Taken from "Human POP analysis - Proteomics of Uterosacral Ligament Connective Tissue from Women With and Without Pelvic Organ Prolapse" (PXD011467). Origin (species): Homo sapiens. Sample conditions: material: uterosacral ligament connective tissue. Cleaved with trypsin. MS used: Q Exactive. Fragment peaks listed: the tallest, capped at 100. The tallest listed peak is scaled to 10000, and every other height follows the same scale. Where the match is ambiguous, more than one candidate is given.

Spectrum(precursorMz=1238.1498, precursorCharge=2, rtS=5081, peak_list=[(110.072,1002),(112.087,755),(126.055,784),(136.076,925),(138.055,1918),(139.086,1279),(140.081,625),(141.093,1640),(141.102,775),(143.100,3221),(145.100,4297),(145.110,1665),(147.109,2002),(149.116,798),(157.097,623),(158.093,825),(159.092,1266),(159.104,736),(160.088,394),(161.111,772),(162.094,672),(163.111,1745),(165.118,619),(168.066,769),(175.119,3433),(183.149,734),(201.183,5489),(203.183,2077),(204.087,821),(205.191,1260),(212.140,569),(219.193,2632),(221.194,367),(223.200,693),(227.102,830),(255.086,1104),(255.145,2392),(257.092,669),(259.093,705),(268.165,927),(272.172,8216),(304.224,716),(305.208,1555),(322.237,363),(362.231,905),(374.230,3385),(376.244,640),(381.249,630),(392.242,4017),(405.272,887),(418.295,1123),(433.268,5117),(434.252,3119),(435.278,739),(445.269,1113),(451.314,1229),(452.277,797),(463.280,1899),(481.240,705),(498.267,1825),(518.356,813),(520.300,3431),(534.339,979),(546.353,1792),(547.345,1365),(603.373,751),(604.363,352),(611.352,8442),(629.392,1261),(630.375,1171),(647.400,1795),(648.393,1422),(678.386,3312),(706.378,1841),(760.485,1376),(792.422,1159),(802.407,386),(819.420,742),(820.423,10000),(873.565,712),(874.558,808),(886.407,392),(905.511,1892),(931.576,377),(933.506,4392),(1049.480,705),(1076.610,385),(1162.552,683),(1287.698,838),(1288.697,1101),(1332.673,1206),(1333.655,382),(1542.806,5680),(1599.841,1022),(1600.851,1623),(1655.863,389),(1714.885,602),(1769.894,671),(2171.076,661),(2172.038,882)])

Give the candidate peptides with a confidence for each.
[iTRAQ8plex]-SAGWNIPIGLLYC[Carbamidomethyl]DLPEPR
Confidence in the match: 99%
Competing matches: none in contention

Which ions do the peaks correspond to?
112.087 (imm. R-NH3) | 136.076 (imm. Y) | 158.093 (y1-NH3) | 159.092 (imm. W) | 175.119 (y1) | 227.102 (internal PE) | 255.145 (y2-NH3) | 268.165 (internal PIG) | 272.172 (y2) | 381.249 (internal IPIG) | 392.242 (b1) | 435.278 (a2) | 445.269 (b2-H2O) | 463.280 (b2) | 481.240 (y4-NH3) | 498.267 (y4) | 520.300 (b3) | 611.352 (y5) | 678.386 (a4) | 706.378 (b4) | 792.422 (a5) | 802.407 (b5-H2O) | 820.423 (b5) | 886.407 (y7) | 905.511 (a6) | 933.506 (b6) | 1049.480 (y8) | 1162.552 (y9) | 1332.673 (y11) | 1542.806 (y13) | 1655.863 (y14) | 1769.894 (y15)
Probable co-eluting peptide: [iTRAQ8plex]-QLTLLGGPTPNTGAALEFVLR [z=2] - 534.339 (y4) | 546.353 (b2) | 647.400 (b3) | 760.485 (b4) | 873.565 (b5) | 1076.610 (y10) | 1287.698 (y12) | 1599.841 (y16)